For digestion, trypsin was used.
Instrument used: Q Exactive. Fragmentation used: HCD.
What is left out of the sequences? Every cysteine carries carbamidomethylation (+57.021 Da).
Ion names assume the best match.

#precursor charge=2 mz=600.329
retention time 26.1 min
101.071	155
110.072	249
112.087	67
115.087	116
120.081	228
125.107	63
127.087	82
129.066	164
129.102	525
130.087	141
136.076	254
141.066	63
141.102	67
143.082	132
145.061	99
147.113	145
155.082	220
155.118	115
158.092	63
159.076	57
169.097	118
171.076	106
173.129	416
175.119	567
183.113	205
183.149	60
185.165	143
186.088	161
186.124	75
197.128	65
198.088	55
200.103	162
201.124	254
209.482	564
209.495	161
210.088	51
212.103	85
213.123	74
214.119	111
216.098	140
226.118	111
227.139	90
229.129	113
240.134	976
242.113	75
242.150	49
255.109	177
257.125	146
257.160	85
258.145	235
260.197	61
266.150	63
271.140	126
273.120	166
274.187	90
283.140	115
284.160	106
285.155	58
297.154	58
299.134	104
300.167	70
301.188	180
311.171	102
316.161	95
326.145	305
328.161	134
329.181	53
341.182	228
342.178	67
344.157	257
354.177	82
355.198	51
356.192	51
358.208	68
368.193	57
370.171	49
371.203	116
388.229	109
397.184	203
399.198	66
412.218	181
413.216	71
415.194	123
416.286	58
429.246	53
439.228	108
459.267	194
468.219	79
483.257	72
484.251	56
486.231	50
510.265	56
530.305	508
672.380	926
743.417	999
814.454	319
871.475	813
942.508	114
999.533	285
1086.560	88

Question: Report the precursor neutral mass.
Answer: Applying (m/z − 1.00728) × 2 yields 1198.643 Da.

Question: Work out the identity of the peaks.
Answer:
101.071  internal GA-CO
112.087  immonium R-NH3
115.087  internal AA-CO
129.066  internal GA
143.082  internal AA
145.061  internal SG
158.092  y1-NH3
173.129  a2
175.119  y1
183.113  b2-H2O
186.088  internal AN
186.124  internal NV-CO
198.088  internal SGA-H2O
200.103  internal AGA
201.124  b2
214.119  internal NV
216.098  internal SGA
240.134  b3-H2O
257.125  internal AAN
257.160  y2-NH3
258.145  b3
271.140  internal AGAA
273.120  internal SGAG
274.187  y2
285.155  internal ANV
301.188  a4
311.171  b4-H2O
328.161  internal AAAN
329.181  b4
356.192  internal AANV
368.193  b5-H2O
371.203  y3-NH3
388.229  y3
439.228  b6-H2O
459.267  y4
510.265  b7-H2O
530.305  y5
672.380  y7
743.417  y8
814.454  y9
871.475  y10
942.508  y11
999.533  y12
1086.560  y13

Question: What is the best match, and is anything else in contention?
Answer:
1. LSGAGAAAAAANVR	99%

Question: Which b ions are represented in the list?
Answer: b2, b3 and b4.

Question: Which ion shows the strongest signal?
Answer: You are looking at y8 at m/z 743.417, which corresponds to the last 8 residues (AAAAANVR), charge 1+.

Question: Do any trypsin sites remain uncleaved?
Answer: There are none.